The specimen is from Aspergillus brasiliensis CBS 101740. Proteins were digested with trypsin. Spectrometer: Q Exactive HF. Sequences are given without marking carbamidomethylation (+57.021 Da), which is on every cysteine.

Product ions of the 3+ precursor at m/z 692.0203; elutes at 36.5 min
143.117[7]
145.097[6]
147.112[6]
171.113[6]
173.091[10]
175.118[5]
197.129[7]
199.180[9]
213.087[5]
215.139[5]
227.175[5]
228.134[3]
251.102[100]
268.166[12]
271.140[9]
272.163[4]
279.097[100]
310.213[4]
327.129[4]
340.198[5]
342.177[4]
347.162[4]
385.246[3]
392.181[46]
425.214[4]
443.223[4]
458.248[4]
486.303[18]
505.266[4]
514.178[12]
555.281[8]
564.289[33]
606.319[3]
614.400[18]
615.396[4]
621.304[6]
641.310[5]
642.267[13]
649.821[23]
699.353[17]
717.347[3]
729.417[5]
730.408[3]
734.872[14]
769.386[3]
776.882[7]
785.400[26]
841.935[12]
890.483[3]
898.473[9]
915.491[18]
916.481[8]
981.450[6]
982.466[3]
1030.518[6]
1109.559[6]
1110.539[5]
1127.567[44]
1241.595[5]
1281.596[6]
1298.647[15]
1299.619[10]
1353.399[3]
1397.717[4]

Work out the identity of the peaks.
147.112,y1 +K
486.303,y4 +PNK
614.400,y5 +K
729.417,y6 +D
915.491,y8 +GE
458.248,y8++
1030.518,y9 +D
1127.567,y10 +P
564.289,y10++
1241.595,y11 +N
621.304,y11++
1298.647,y12 +G
649.821,y12++
1397.717,y13 +V
699.353,y13++
734.872,y14++ +A
785.400,y15++ +T
841.935,y16++ +L
898.473,y17++ +L
279.097,b2 +DY
392.181,b3 +L
505.266,b4 +L
606.319,b5 +T
1109.559,y10-H2O
1110.539,y10-NH3
555.281,y10-H2O++
1281.596,y12-NH3
641.310,y12-NH3++
776.882,y15-NH3++
251.102,a2
143.117,internal AV-CO
145.097,internal TA-CO
171.113,internal AV
173.091,internal TA
197.129,internal LT-H2O
199.180,internal LL-CO
213.087,internal PD
215.139,internal LT
227.175,internal LL
228.134,internal AVG
271.140,internal VGN
272.163,internal TAV
327.129,internal NPD
340.198,internal KPN
342.177,internal AVGN
385.246,internal LTAV
514.178,internal PDGED

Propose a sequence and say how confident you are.
DYLLTAVGNPDGEDKPNKK
P(correct): 99%

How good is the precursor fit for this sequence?
By calculation the m/z is 692.0199, which means an error of +0.6 ppm.

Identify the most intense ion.
m/z 279.097 corresponds to b2, i.e. the first 2 residues (DY), charge 1+.